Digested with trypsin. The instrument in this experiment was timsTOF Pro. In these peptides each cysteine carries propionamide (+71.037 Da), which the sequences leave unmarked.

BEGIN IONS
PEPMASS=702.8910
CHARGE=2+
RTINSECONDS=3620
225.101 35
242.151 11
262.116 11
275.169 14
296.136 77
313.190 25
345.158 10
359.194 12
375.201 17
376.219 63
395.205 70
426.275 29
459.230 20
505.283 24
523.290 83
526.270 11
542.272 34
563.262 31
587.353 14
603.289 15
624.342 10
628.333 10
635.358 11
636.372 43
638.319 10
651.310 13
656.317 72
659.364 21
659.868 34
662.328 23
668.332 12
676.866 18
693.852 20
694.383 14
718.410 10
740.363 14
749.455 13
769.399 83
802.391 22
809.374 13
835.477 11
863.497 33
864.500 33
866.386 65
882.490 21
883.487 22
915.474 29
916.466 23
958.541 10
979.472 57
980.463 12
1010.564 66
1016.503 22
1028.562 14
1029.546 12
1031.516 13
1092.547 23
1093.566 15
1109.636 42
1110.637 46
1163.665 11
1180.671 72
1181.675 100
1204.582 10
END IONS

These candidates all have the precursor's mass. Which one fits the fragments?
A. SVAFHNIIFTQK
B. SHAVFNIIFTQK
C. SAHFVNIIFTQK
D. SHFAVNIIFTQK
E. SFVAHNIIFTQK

Choose B, SHAVFNIIFTQK.

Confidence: high
Fragment matches: 225.101 b2, 262.116 internal-FN, 275.169 y2, 296.136 b3, 359.194 y3-17, 375.201 internal-FNI, 376.219 y3, 395.205 b4, 505.283 y4-18, 523.290 y4, 542.272 b5, 636.372 y5, 656.317 b6, 659.364 y11^2+, 659.868 y11^2+ isotope, 694.383 prec-17^2+, 749.455 y6, 769.399 b7, 863.497 y7, 864.500 y7 isotope, 882.490 b8, 883.487 b8 isotope, 1010.564 y8, 1029.546 b9, 1109.636 y9, 1110.637 y9 isotope, 1180.671 y10, 1181.675 y10 isotope